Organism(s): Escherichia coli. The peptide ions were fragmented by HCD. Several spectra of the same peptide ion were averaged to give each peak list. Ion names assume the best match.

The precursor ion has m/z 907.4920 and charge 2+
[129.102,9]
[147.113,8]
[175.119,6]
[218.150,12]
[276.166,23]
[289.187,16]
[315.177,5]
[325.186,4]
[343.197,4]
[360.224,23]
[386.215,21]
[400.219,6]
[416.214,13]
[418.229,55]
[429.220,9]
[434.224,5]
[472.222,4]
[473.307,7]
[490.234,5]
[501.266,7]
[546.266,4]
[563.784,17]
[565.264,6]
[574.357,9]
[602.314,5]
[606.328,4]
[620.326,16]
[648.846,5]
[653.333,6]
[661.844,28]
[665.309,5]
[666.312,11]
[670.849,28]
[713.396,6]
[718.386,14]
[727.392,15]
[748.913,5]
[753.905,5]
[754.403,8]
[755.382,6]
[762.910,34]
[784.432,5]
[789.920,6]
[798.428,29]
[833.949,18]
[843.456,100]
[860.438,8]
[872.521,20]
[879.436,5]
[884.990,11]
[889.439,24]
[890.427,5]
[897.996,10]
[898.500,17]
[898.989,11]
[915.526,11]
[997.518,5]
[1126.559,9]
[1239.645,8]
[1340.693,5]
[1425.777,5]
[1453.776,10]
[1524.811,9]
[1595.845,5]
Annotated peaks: y1 = 147.113; y2 = 218.150; y3 = 289.187; y4 = 360.224; y5 = 473.307; y6 = 574.357; b3 = 315.177; b4 = 429.220; b7 = 755.382; y1-H2O = 129.102; y4-NH3 = 343.197; b14-H2O++ = 754.403; b15-H2O++ = 789.920; a7 = 727.392
Likeliest peptide: TGRNPQTGK[Carboxymethyl]EITIAAAK (99%)
Mods: carboxymethylation on K9
Calculated monoisotopic mass: 1812.9694 Da
Matched intensity: 17%
Residues the ladder does not order: T1-R3, P5-T7, G8-I11